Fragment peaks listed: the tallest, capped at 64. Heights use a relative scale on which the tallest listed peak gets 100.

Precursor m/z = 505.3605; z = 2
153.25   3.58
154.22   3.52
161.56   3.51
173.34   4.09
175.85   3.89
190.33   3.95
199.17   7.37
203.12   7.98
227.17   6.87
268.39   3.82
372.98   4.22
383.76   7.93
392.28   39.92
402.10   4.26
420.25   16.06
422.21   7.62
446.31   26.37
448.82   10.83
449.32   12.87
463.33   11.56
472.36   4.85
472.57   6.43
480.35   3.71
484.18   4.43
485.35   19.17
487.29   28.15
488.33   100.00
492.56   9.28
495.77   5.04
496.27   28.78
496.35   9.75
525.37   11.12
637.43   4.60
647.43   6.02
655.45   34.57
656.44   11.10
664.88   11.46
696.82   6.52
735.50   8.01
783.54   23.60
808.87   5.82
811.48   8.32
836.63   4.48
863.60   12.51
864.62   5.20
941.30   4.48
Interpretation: ILKGIPIKK [very strong]
Chemical formula: C49H92N12O10; Calculated monoisotopic mass: 1008.7059 Da; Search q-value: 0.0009; Protein match: Methyl-CpG-binding domain protein 4 (MBD4, O95243); Residues: 237-245; Neutral mass: 1008.706 Da
Interpreted peaks:
m/z 392.28: y7++
m/z 655.45: y6+
m/z 783.54: y7+
m/z 485.35: y4+
m/z 863.60: b8+
m/z 525.37: b5+
m/z 448.82: y8++
m/z 496.35: p-H2O++
m/z 735.50: b7+
m/z 383.76: y7-NH3++
m/z 227.17: b2+

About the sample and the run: Sample source (organism): Homo sapiens. Conditions of this sample: material: peripheral blood mononuclear cells; clinical group: acute myeloid leukemia; extract: HLA-bound peptides (immunoprecipitation). Measurement was carried out with no protease digestion. The fragments were produced by CID.